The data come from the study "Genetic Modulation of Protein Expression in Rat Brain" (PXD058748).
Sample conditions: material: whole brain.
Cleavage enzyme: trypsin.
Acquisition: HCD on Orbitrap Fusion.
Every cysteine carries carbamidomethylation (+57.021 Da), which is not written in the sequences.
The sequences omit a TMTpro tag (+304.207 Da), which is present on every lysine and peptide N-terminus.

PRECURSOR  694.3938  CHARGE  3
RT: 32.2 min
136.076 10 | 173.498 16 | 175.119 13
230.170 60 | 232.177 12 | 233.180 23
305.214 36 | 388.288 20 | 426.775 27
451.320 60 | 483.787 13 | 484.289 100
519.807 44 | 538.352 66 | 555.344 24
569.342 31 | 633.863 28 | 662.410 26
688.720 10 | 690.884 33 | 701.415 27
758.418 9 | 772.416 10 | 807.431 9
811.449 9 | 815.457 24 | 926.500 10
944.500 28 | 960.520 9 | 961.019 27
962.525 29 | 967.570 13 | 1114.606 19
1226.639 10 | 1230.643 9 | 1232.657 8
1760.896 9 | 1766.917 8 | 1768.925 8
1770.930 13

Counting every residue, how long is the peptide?
Number of residues: 10.

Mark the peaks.
  451.320 y1 +K
  538.352 y2 +S
  701.415 y3 +Y
  815.457 y4 +N
  944.500 y5 +E
  1114.606 y7 +AV
  426.775 b2^2 +KD
  967.570 b3 +D
  484.289 b3^2
  519.807 b4^2 +A
  569.342 b5^2 +V
  633.863 b6^2 +E
  690.884 b7^2 +N
  772.416 b8^2 +Y
  688.720 precursor-17^3
  136.076 imm. Y
  305.214 whole tag

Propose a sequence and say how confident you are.
KDDAVENYSK [confident, 99%]

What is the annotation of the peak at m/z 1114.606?
It is y7 at m/z 1114.606: the last 7 residues (AVENYSK), charge 1+.